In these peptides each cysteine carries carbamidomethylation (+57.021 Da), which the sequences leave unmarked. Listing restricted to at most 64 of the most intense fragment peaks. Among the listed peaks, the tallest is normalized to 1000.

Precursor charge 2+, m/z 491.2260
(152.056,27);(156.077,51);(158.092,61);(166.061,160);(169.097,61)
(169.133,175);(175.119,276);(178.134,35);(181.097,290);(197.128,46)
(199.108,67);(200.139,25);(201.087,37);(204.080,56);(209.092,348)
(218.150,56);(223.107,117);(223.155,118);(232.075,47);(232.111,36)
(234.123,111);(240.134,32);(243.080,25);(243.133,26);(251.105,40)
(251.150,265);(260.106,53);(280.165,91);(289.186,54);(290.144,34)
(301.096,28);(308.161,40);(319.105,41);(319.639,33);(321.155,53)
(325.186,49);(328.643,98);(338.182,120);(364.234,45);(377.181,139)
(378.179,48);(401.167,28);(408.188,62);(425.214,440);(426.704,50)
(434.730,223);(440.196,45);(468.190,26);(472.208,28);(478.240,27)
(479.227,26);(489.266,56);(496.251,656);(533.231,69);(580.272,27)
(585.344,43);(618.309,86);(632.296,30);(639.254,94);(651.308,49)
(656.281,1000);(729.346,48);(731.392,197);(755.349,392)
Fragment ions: y1+ +R (175.119); y2+ +Y (338.182); y3+ +S (425.214); y4+ +A (496.251); y5+ +C (656.281); y5++ (328.643); y6+ +V (755.349); y6++ (378.179); y7++ +P (426.704); y1-NH3+ (158.092); y2-NH3+ (321.155); y3-NH3+ (408.188); y4-H2O+ (478.240); y4-NH3+ (479.227); y5-NH3+ (639.254); y5-H2O++ (319.639); b2-H2O+ (209.092); b3-H2O+ (308.161); b4-H2O+ (468.190); a2+ (199.108); int. PV-CO (169.133); int. PV (197.128); int. CA-CO (204.080); int. CA (232.075); int. VC-CO (232.111); int. VC (260.106); int. CAS-H2O (301.096); int. CAS (319.105)
Likeliest peptide: EPVCASYR
Confidence: 99%
Next best: none found
Theoretical neutral mass: 980.4386 Da
Error: -1.1 ppm
Cleavages seen: 7 of 7
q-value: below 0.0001
Neutral mass: 980.437 Da
Probably mixed in: IHIEAEAAK/2 at m/z 491.27, with y2+ (218.150); b2+ (251.150); y3+ (289.186); b3+ (364.234); y5+ (489.266); y6+ (618.309); y7+ (731.392)

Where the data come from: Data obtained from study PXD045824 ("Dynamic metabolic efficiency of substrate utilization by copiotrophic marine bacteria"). The study's record names Alteromonas macleodii and Ruegeria pomeroyi DSS-3. Sample details: strain: DSS-3; material: cells; medium: glucose + acetate. The proteins had been digested by trypsin. Mass spectrometer used: Orbitrap Fusion.